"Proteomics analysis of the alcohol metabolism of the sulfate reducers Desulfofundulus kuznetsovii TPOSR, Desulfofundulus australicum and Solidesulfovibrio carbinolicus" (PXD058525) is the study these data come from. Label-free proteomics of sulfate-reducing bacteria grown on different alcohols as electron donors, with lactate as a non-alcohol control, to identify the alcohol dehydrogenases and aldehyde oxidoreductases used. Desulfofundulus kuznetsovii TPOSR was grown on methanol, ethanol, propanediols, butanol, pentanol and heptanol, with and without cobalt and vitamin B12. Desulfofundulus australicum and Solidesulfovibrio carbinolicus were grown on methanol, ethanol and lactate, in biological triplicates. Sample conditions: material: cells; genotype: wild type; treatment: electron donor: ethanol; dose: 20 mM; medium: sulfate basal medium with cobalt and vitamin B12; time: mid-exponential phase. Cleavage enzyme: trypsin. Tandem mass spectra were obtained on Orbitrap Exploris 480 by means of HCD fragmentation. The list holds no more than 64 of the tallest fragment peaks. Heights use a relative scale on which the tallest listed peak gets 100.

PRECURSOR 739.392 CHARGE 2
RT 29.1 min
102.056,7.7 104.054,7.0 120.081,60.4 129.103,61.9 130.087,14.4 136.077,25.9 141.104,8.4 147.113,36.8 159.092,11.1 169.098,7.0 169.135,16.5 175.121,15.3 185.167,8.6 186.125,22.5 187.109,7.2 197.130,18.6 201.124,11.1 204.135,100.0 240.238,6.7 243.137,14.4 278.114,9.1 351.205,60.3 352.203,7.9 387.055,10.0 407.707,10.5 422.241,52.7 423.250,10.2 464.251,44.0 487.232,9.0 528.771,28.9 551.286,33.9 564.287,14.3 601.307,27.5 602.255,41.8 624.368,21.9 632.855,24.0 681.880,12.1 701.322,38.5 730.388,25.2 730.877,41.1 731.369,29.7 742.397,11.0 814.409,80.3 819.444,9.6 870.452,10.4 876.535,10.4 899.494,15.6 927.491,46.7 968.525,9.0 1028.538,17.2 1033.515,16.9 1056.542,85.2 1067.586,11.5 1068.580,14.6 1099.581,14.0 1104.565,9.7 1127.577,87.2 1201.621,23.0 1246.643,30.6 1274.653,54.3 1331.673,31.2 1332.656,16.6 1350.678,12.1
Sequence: RSENDVLLEAFGK
Reliability: 0.99
Molecular formula: C64H104N18O22 | Monoisotopic mass: 1476.7573 Da | From protein: Methyl-accepting chemotaxis protein (C3Y92_00965, A0A4P6HHR0) | Position in protein: 327-339 | Residues the ladder does not order: R1-N4
Peak labels: y2 at 204.135 | b10 at 1127.577 | b9 at 1056.542 | b7 at 814.409 | y1-H2O at 129.103 | imm. F at 120.081 | y3 at 351.205 | b11 at 1274.653 | y4 at 422.241 | b8 at 927.491 | b8^2 at 464.251 | b5 at 602.255 | precursor-NH3^2 at 730.877 | b6 at 701.322 | y1 at 147.113 | y5 at 551.286 | b12 at 1331.673 | a11 at 1246.643 | b9^2 at 528.771 | precursor-H2O^2 at 730.388 | y2-H2O at 186.125 | a9 at 1028.538 | a8 at 899.494 | y1-NH3 at 130.087 | int(LE) at 243.137 | b10^2 at 564.287 | a10 at 1099.581 | b7^2 at 407.707 | y8 at 876.535 | b4 at 487.232 | imm. E at 102.056 | y2-NH3 at 187.109